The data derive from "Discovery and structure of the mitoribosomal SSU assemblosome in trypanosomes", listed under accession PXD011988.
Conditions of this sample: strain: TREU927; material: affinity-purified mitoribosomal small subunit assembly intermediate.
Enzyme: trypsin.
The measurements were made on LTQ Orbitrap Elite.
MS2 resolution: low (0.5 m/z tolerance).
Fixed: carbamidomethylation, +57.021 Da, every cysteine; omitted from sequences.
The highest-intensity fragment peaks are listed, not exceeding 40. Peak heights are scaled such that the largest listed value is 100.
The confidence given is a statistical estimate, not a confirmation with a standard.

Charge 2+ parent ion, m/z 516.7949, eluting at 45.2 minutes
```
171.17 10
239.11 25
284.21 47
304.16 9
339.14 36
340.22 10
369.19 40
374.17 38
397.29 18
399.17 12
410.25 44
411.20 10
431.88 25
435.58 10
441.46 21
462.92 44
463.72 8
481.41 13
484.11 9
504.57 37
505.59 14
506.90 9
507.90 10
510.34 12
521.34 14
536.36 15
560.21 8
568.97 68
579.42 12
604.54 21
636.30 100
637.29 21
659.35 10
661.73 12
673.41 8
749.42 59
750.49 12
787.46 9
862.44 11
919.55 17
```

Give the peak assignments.
mz,ion
374.17,y4
521.34,y5
636.30,y6
749.42,y7
862.44,y8
431.88,y8 2+
919.55,y9
171.17,b2
284.21,b3
397.29,b4
659.35,b6
787.46,b8
507.90,parent-H2O 2+
637.29,y6 iso1
750.49,y7 iso1

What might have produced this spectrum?
IGLIDFGAAR
Estimated probability: 99%

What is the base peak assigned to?
m/z 636.30 is labelled y6, which refers to the last 6 residues (DFGAAR), charge 1+.

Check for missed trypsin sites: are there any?
No.